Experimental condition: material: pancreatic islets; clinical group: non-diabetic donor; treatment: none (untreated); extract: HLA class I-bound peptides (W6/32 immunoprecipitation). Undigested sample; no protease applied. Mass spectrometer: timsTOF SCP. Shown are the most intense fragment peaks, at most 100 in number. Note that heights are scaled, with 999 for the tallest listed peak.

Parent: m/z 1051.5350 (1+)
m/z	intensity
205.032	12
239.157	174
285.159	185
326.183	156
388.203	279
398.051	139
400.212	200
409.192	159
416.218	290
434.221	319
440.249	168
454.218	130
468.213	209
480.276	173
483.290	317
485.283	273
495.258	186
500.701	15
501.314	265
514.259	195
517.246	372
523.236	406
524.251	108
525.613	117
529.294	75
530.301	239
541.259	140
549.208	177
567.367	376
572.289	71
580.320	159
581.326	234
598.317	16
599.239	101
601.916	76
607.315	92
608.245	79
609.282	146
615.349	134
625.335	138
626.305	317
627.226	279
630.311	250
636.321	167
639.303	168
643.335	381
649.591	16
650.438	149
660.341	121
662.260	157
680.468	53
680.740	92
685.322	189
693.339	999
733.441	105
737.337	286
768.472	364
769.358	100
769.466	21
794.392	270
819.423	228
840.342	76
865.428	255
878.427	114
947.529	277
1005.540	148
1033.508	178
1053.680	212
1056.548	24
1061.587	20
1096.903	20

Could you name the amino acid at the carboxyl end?
Lysine (K)

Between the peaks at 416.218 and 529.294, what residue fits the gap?
The spacing of 113.076 matches leucine or isoleucine (L/I), whose residue mass is 113.084.

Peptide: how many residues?
10 residues in total.

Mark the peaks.
409.19 [y3], 523.24 [y4], 636.32 [y5], 693.34 [y6], 794.39 [y7], 865.43 [y8], 416.22 [b5], 529.29 [b6], 643.34 [b7], 625.34 [b7-H2O], 626.31 [b7-NH3], 615.35 [a7], 1033.51 [precursor-H2O], 285.16 [internal GLN]

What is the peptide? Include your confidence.
SVATGLNMMK
Chance of being right: 99%

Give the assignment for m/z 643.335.
m/z 643.335 = b7; the first 7 residues (SVATGLN), charge 1+.

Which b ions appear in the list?
b5, b6 and b7.